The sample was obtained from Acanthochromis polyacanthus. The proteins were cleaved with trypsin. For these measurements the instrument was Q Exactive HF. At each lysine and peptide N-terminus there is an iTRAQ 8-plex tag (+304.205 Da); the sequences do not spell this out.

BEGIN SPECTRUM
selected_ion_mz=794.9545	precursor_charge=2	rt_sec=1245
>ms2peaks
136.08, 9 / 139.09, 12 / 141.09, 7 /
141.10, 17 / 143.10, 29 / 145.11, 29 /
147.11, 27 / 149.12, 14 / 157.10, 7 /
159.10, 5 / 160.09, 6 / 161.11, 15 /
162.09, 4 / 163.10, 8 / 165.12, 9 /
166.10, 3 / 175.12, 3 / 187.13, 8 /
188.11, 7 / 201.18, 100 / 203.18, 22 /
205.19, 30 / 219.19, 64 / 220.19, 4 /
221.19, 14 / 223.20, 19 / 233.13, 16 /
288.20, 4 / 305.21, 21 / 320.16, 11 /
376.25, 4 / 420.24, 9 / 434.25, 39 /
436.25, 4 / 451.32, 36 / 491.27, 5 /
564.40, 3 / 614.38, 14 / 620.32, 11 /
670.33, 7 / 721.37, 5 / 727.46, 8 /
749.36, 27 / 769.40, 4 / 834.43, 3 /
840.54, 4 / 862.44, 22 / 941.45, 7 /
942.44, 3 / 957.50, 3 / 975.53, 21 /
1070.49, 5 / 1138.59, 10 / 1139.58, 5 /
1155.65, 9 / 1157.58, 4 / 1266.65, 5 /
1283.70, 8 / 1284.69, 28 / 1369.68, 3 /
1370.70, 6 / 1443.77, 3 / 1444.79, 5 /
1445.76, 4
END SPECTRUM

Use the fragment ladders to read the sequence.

For precursor m/z 794.9545 and charge 2+: neutral mass 1587.894 Da.

With water plus a proton (19.018) as the starting point, the y ladder from the C-terminus reads:
y1 451.32: +432.30 = K(+304.21)
y2 614.38: +163.06 = Y
y3 727.46: +113.08 = L/I
y4 840.54: +113.08 = L/I
y? 1155.65: +315.11 = a mass that would fit E + W
Difference between MH+ and the last y ion: 433.25 = E with the terminal +304.21

b series, reading in from the N-terminus, initial value a proton (1.007):
b1 434.25: +433.24 = E with the terminal +304.21
b2 491.27: +57.02 = G
b3 620.32: +129.05 = E
b4 749.36: +129.04 = E
b5 862.44: +113.08 = L/I
b6 975.53: +113.09 = L/I
b7 1138.59: +163.06 = Y
The last b ion falls 432.30 short of MH+ minus water, which corresponds to K(+304.21)

The spectrum matches EGEEILYK, whose calculated mass is 1587.897 Da. The steps do not tell L from I, so the letters chosen there are not shown by the ladders.

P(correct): 0.99
Fragment assignments:
136.08,Imm-Y
305.21,whole tag
434.25,b1
451.32,y1
491.27,b2
614.38,y2
620.32,b3
727.46,y3
749.36,b4
840.54,y4
862.44,b5
975.53,b6
1138.59,b7
1155.65,y7